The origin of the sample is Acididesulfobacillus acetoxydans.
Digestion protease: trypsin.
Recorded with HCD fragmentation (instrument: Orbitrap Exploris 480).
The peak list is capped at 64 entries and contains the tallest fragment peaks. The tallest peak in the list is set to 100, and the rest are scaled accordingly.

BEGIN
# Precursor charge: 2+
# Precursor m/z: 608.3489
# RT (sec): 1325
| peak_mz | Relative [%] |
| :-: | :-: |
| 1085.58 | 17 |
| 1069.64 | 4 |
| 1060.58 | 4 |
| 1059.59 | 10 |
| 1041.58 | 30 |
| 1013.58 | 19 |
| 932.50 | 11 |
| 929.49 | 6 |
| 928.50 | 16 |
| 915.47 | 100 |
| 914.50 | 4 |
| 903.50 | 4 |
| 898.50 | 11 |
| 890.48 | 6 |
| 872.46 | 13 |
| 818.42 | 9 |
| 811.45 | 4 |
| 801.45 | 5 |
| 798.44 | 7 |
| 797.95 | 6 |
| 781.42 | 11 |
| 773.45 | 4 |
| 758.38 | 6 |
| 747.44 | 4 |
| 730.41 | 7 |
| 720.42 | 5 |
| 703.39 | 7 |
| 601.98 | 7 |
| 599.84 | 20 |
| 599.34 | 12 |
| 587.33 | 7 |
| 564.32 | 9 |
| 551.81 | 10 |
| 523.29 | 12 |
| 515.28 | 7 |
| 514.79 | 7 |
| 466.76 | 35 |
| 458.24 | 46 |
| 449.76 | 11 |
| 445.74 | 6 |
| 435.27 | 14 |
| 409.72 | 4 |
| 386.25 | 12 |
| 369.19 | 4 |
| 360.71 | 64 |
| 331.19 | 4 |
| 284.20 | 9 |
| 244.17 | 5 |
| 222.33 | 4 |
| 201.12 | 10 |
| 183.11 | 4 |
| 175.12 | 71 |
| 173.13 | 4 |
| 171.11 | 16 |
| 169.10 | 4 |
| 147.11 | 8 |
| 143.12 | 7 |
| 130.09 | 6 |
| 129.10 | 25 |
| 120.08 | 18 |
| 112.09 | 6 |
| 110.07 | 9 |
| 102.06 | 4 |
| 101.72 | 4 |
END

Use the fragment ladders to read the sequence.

The uncharged mass of the precursor at m/z 608.3489 (2+) is 1214.683 Da.

y series (read from the C-terminus; start 19.018, water plus a proton):
y1 175.12: +156.10 = R
y3 435.27: +260.15 = a gap that could be F + L/I
y4 564.32: +129.05 = E
y5 720.42: +156.10 = R
y7 932.50: +212.08 = a gap that could be D + P
Intact peptide (MH+) less the final y ion: 283.19 = an unread stretch

b series, read from the N-terminus, beginning at a proton (1.007):
b2 171.11: +170.10 = a gap that could be A + V, or G + L/I
b3 284.20: +113.09 = L/I
b(n) 781.42: +497.22 = an unread stretch
b(n) 928.50: +147.08 = F
b(n) 1041.58: +113.08 = L/I
From the last b ion up to MH+ less water: 156.10 = R

These steps get as far as [170.10]L[212.08]REFLR, leaving the gaps open. L stands for leucine or isoleucine, which have the same mass.

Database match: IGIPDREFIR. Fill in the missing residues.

170.10 Da is IG, whose residues add up to 170.106.
212.08 Da is PD, whose residues add up to 212.080.
Calculated mass 1214.677 Da; observed 1214.683 Da.

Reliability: almost certain, 99%
Fragment assignments:
y7-17 915.47
y1 175.12
y5^2+ 360.71
y7-17^2+ 458.24
y7^2+ 466.76
b9 1041.58
parent-17^2+ 599.84
a9 1013.58
Imm-F 120.08
y9-17 1085.58
b2 171.11
b8 928.50
y3 435.27
parent-18^2+ 599.34
y8^2+ 523.29
b7 781.42
y7 932.50
y9^2+ 551.81
y4 564.32
y6-17 818.42
b3 284.20
a2 143.12
y8-17^2+ 514.79
y5-17 703.39
internal PDREFI 758.38
Imm-R-17 112.09
y5 720.42
y7-18 914.50
internal PDR 369.19
y6-17^2+ 409.72
Imm-E 102.06